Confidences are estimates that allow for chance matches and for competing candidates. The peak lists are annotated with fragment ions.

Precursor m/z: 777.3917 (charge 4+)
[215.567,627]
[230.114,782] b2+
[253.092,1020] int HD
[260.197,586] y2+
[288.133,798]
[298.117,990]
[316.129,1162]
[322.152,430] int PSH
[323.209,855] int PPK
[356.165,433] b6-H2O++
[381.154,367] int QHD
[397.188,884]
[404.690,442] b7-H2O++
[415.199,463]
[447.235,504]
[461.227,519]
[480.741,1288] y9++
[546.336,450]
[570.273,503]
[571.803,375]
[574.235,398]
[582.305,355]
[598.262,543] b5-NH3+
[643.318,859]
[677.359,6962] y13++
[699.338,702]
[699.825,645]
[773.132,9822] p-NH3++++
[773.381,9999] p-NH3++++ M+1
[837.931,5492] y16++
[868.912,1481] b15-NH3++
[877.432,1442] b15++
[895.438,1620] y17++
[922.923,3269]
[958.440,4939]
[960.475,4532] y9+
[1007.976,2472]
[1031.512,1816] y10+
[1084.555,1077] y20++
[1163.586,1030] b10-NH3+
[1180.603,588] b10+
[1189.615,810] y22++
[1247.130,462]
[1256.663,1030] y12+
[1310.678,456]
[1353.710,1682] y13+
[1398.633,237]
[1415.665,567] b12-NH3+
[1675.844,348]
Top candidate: QTFTHNPLLQHDPSHPPKAPNSNNSSIK
P(correct): 90%
Other possibilities: none close
PTMs: none | Molecular formula: C135H208N42O43 | Mass error: -0.1 ppm | Explained intensity: 72% | Backbone bonds with an ion: 11 of 27 | Species: Mus musculus | Order taken from the database: Q1-T2, F3-N6, P7-L8, L9-Q10, P13-H15, P17-K18, P20-S26, I27-K28

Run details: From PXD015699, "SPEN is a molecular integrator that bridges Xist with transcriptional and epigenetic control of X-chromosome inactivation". The sample was obtained from Mus musculus. Sample conditions: material: nuclear extract; extract: GFP-trap immunoprecipitate. Protease for the digest: trypsin. MS/MS on Q Exactive HF-X, fragmentation by HCD.